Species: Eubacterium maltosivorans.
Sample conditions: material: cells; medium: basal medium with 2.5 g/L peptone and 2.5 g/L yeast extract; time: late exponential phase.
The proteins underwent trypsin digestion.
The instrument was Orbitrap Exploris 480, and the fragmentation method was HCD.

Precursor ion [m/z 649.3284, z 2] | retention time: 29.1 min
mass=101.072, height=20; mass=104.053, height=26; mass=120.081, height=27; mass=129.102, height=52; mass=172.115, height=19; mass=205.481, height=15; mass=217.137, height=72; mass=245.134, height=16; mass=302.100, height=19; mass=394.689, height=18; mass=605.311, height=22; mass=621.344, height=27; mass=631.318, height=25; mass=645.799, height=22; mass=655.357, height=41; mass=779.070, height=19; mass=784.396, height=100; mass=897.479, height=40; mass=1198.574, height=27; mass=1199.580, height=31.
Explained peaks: {"655.357": "y5", "784.396": "y6 +E", "897.479": "y7 +I", "1198.574": "y10 +GDE", "129.102": "a2", "302.100": "int. GDE", "120.081": "immonium F", "1199.580": "y10 iso1"}
Top hit: VGDEIEAFVYR
Assignment confidence: probable
Mods: none | Monoisotopic mass: 1296.6350 Da | Mass error: +5.6 ppm | Explained intensity: 53% | Bonds covered: 4 of 10 | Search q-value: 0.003 | Source protein: RNA-binding protein (CPZ25_006625, A0A4P9C8Q0) | Position in protein: 48-58 | Species: Eubacterium maltosivorans | Neutral mass: 1296.642 Da